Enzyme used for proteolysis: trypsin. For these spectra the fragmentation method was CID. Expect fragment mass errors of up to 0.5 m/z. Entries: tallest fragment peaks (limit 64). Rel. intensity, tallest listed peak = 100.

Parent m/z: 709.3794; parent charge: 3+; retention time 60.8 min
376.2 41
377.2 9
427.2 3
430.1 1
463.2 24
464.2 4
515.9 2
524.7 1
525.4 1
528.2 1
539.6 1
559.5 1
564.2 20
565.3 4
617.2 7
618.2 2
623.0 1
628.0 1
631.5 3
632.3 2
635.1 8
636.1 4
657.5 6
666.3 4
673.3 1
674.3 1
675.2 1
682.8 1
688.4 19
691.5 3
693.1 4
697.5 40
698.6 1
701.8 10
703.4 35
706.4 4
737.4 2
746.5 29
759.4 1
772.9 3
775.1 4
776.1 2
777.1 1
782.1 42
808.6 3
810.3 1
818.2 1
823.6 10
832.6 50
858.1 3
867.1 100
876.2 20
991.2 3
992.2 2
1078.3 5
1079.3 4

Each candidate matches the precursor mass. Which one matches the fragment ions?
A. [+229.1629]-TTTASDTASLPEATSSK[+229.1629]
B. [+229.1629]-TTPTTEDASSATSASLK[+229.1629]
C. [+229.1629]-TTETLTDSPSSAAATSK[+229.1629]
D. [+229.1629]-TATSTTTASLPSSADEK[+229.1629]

It is C, [+229.1629]-TTETLTDSPSSAAATSK[+229.1629]. Totals of matched b and y ions: 3 for A, 2 for B, 11 for C and 3 for D.

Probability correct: 99%
Fragment annotation: 376.2 y1, 377.2 y1 13C, 463.2 y2, 464.2 y2 13C, 564.2 y3, 565.3 y3 13C, 635.1 y4, 636.1 y4 13C, 666.3 b11-H2O++, 688.4 y5-H2O, 701.8 b12-H2O++, 703.4 precursor-H2O+++, 706.4 y5, 746.5 b13++, 772.9 b14-H2O++, 775.1 b5, 776.1 b5 13C, 782.1 b14++, 832.6 b15++, 867.1 b16-H2O++, 876.2 b6 or b16++, 991.2 b7, 992.2 b7 13C, 1078.3 b8, 1079.3 b8 13C